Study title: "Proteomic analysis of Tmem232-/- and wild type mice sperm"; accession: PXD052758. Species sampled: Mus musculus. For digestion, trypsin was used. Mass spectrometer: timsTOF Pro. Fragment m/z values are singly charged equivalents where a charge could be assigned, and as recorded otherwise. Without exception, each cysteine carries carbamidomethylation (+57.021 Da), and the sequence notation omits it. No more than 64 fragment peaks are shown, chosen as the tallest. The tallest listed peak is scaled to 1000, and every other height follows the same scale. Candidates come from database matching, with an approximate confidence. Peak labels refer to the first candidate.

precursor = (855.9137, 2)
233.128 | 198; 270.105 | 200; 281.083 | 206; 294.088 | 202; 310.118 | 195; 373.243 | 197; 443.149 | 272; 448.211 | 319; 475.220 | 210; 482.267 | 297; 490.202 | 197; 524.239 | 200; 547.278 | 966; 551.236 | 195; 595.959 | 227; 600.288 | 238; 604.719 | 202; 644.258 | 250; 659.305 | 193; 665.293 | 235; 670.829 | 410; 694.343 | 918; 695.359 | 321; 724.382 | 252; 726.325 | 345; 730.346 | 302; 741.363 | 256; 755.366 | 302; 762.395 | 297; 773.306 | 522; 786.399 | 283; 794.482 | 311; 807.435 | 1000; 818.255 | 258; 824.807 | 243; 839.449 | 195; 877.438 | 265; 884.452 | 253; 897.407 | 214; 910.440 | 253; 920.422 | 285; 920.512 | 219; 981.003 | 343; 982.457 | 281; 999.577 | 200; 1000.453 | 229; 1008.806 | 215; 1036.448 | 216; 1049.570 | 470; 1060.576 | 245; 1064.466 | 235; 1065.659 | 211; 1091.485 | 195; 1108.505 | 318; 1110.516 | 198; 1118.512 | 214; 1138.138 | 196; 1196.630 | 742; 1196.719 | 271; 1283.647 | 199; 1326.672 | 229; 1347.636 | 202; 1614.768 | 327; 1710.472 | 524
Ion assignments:
448.211  y4
547.278  y5
644.258  b6-H2O
694.343  y6
773.306  b7-H2O
807.435  y7
920.512  y8
1000.453  b9-NH3
1049.570  y9
1196.630  y10
Candidates:
* EAGQEFEIIFVSADR	secure, 99%
PTMs: none
Elemental formula: C76H115N19O26
Error: -7.7 ppm
Intensity explained: 29%
Bond coverage: 7 of 14
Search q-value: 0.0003
Protein match: Nucleoredoxin (Nxn, P97346)
Residues: 224-238
Protein's organism: Mus musculus
Neutral mass: 1709.813 Da
Stretches of unproven order: E1-E5, S12-R15